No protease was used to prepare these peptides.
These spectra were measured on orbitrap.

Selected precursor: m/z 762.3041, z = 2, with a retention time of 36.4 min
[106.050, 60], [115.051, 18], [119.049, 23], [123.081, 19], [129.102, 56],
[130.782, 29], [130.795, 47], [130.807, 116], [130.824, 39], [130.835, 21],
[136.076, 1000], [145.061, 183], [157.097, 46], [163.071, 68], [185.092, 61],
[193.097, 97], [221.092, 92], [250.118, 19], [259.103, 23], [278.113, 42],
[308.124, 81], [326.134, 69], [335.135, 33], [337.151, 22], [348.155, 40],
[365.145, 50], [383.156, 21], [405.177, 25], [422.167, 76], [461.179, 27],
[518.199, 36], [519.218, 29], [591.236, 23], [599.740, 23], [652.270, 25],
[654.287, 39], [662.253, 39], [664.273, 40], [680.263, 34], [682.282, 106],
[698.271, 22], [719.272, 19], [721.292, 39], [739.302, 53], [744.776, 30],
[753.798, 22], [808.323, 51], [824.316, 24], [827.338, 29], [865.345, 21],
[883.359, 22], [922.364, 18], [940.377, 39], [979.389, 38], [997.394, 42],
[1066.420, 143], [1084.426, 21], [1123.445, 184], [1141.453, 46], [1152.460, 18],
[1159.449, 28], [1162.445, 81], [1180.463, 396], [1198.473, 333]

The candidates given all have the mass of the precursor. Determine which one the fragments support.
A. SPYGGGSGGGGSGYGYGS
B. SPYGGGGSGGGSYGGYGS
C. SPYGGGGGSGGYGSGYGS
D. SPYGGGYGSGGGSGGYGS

Final answer: D, SPYGGGYGSGGGSGGYGS. In terms of matched b and y ions, the counts are 10 for A, 11 for B, 11 for C and 17 for D.

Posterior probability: 99%
Matched peaks: immonium Y at 136.076, b15-H2O at 1180.463, b15 at 1198.473, b14-H2O at 1123.445, y2-H2O at 145.061, b13-H2O at 1066.420, b7 at 682.282, YG-CO internal at 193.097, YG internal at 221.092, y3-H2O at 308.124, y5-H2O at 422.167, y3 at 326.134, y2 at 163.071, b2 at 185.092, y1 at 106.050, b8 at 739.302, b9-H2O at 808.323, y4-H2O at 365.145, b14 at 1141.453, a2 at 157.097, b12 at 997.394, YGG internal at 278.113, b3 at 348.155, b7-H2O at 664.273, b11 at 940.377, b8-H2O at 721.292, a7 at 654.287, b12-H2O at 979.389, y9-H2O at 680.263, YGGG internal at 335.135, b6 at 519.218, b4 at 405.177, y11-H2O at 824.316, GSGG internal at 259.103, y9 at 698.271, prec-NH3^2 at 753.798, b10 at 883.359, b10-H2O at 865.345, b13 at 1084.426, y4 at 383.156, b11-H2O at 922.364, GG internal at 115.051